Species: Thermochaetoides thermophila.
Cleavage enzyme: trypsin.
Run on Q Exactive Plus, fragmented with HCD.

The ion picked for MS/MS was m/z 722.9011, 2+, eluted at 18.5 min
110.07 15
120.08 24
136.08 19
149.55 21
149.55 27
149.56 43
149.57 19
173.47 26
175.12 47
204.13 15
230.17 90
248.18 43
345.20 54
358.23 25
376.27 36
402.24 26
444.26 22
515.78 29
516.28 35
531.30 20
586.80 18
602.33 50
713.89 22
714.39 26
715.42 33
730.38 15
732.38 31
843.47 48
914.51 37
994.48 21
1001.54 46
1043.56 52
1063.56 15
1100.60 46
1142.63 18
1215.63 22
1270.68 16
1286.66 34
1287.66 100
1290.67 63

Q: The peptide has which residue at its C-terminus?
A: Arginine, written R.

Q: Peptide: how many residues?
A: Residue count: 11.

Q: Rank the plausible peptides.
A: [TMT6plex]-DVSALQAEVQR
Assignment confidence: high

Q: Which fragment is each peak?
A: 175.12 -> y(1), 230.17 -> cleaved tag, 345.20 -> b(1), 402.24 -> y(3), 444.26 -> b(2), 531.30 -> b(3), 602.33 -> b(4), 713.89 -> parent-H2O++, 714.39 -> parent-NH3++, 715.42 -> b(5), 730.38 -> y(6), 843.47 -> b(6), 914.51 -> b(7), 1001.54 -> y(9), 1043.56 -> b(8), 1100.60 -> y(10), 1142.63 -> b(9), 1270.68 -> b(10)

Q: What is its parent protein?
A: Putative flocculation suppression protein (CTHT_0005400, G0RY47, Chaetomium thermophilum), residues 291 to 301.

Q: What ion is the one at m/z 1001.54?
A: Assignment for m/z 1001.54: y(9), i.e. the last 9 residues (SALQAEVQR), charge 1+.